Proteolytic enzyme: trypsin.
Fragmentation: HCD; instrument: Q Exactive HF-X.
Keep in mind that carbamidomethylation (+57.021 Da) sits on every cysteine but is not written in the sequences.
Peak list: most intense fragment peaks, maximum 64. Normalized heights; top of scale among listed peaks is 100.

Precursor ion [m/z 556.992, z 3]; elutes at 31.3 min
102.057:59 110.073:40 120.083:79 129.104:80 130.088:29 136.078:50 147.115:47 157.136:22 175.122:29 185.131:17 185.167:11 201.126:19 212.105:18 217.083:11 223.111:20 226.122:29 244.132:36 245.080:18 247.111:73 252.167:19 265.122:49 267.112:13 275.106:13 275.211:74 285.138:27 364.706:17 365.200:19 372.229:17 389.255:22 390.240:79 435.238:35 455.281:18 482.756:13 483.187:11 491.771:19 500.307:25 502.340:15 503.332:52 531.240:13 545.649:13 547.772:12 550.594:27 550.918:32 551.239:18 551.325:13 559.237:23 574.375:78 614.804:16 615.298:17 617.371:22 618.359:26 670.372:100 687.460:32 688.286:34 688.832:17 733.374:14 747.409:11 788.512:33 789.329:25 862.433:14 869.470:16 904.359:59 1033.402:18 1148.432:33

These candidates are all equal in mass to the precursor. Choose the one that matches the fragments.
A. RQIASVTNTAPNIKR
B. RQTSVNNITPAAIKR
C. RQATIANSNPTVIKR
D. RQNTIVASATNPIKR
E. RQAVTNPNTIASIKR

Pick E, RQAVTNPNTIASIKR. b and y ions matched in the spectrum: 1 for A, 1 for B, 1 for C, 1 for D and 9 for E.

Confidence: very likely
Peaks accounted for:
  175.122 y1
  252.167 y4 2+
  455.281 b4
  482.756 b9-H2O 2+
  491.771 b9 2+
  500.307 y9 2+
  503.332 y4
  551.325 precursor-NH3 3+
  574.375 y5
  670.372 b6
  687.460 y6
  788.512 y7